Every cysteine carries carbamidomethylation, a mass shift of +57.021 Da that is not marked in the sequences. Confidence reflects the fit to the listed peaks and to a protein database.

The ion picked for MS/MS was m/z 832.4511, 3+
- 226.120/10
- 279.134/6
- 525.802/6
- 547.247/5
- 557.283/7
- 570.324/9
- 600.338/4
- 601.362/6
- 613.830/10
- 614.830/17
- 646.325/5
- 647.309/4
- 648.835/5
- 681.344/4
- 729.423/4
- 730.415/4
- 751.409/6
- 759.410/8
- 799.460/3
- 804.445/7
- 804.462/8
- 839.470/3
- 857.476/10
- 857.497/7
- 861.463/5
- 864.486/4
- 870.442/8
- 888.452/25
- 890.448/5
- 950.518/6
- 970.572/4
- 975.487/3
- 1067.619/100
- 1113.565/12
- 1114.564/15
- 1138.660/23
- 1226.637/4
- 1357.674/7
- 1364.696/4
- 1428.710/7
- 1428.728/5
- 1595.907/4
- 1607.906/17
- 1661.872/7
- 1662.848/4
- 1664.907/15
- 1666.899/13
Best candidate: LQASM[Oxidation]VLEPQLMAPIQQGQVIGK (secure)
Mods: oxidation on M5 | Chemical formula: C109H187N29O33S2 | Theoretical neutral mass: 2494.3288 Da | Error: +1.1 ppm | Intensity explained: 62% | Backbone bonds with an ion: 12 of 22 | Observed mass: 2494.331 Da | Order not shown by the fragments: L1-M5, P9-Q10, G18-K23
Ion assignments:
226.120 internal PQ
525.802 y10-NH3++
547.247 b5+
601.362 y6+
646.325 b6+
729.423 y7+
759.410 b7+
804.445 y15++
857.476 y8+
870.442 b8-H2O+
888.452 b8+
970.572 y9+
1067.619 y10+
1113.565 b10+
1114.564 b10+ M+1
1138.660 y11+
1226.637 b11+
1357.674 b12+
1428.728 b13+
1607.906 y15+

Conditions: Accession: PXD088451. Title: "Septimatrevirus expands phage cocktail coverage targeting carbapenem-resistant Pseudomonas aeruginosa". The proteins had been digested by trypsin. Instrument used: timsTOF HT.